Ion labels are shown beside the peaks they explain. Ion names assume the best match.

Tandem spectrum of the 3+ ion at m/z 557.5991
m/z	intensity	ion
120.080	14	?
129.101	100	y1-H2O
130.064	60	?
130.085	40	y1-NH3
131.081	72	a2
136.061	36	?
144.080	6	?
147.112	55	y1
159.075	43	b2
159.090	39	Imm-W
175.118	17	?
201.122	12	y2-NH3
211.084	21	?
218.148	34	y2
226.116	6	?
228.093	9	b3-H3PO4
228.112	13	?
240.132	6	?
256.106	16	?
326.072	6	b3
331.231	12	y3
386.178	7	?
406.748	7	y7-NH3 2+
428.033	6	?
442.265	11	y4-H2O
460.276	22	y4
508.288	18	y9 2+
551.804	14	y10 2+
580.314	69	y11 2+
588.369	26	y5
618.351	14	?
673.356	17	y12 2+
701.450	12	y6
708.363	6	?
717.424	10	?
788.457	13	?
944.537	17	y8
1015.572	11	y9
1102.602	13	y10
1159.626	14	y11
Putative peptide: SAS[Phospho]WGSADQLKEIAK
Estimated probability: 0.65
Could also be: S[Phospho]ASWGSADQLKEIAK (0.35)
These differ only in where the modification sits.
Protein match: RCG28190, isoform CRA_a (Glcci1, B2RYK0)
Neutral mass: 1669.775 Da

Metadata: Species in the dataset: Macaca mulatta and Rattus norvegicus. Recorded for this sample: material: dorsolateral prefrontal cortex; time: 25.3 years of age; age group: aged; extract: heat-stable fraction, TiO2 phosphopeptide enrichment. The proteins underwent trypsin digestion. For these measurements the instrument was Q Exactive.